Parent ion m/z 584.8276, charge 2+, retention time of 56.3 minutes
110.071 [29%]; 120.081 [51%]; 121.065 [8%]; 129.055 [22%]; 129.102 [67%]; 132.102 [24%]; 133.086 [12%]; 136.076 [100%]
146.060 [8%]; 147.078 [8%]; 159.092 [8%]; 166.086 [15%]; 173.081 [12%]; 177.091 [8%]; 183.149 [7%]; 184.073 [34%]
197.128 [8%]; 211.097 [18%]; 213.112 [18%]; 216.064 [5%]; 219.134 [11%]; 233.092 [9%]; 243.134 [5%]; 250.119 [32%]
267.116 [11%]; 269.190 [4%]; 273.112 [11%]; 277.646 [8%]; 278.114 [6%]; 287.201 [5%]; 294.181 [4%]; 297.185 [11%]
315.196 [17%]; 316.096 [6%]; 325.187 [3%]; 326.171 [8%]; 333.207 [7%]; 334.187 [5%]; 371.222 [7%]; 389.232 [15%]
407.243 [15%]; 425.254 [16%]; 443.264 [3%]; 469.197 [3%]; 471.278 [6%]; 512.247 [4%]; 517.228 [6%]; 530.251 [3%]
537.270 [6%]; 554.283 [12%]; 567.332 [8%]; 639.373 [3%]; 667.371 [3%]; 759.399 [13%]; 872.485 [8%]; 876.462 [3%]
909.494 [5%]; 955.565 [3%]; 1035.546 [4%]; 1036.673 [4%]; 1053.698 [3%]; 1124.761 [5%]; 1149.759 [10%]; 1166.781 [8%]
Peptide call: RYPHLLEQL
Estimated confidence: almost certain
Alternative assignments: none
Mods: none; Precursor error: +0.5 ppm; Intensity explained: 26%; Cleavages seen: 4 of 8; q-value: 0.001; Measured neutral mass: 1167.641 Da; Residues whose order the peaks leave open: R1-H4, L6-E7
Marked peaks: 136.08 is imm. Y | 110.07 is imm. H | 132.10 is y1 | 389.23 is a3 | 554.28 is b4 | 277.65 is b4^2 | 909.49 is b7 | 243.13 is y2-17 | 334.19 is b5^2 | 667.37 is b5 | 639.37 is a5

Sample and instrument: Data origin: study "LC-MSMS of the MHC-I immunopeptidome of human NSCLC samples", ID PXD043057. The biological source of the sample is Homo sapiens. Experimental condition: material: lung tumor tissue; clinical group: non-small cell lung carcinoma; extract: MHC class I immunoprecipitation (W6/32), eluted peptides. Prep note: protease digestion skipped. MS used: orbitrap.